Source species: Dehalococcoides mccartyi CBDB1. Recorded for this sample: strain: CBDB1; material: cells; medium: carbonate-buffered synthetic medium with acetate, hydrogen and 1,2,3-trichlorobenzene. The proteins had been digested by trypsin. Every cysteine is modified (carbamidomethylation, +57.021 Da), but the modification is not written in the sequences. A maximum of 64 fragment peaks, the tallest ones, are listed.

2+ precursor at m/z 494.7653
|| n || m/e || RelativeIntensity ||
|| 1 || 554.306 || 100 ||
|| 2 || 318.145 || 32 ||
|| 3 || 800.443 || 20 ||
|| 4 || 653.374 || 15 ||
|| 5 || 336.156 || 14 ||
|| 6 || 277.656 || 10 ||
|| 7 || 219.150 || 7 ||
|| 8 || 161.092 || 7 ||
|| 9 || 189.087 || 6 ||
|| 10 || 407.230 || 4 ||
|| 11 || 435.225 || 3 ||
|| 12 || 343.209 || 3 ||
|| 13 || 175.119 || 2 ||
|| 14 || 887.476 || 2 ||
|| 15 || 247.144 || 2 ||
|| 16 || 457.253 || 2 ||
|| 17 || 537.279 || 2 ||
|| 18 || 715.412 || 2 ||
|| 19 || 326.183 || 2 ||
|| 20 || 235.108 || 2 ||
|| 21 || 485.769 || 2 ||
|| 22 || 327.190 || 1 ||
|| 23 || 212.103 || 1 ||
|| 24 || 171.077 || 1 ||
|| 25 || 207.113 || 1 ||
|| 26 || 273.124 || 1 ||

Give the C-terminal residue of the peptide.
Arginine, symbol R.

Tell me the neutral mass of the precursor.
The value is 987.516 Da, the product of (m/z − 1.00728) and 2.

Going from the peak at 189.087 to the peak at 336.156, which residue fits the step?
Gap of 147.069 observed, consistent with residue mass 147.068 for phenylalanine (F).

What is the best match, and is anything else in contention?
TSFVPNPAR, confident

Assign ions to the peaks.
161.092 a2, 171.077 b2-H2O, 175.119 y1, 189.087 b2, 207.113 internal SF-CO, 212.103 internal PN, 219.150 internal FV-CO, 235.108 internal SF, 247.144 internal FV, 277.656 y5 2+, 318.145 b3-H2O, 326.183 y3-NH3, 327.190 y6 2+, 336.156 b3, 343.209 y3, 407.230 a4, 435.225 b4, 457.253 y4, 537.279 y5-NH3, 554.306 y5, 653.374 y6, 800.443 y7, 887.476 y8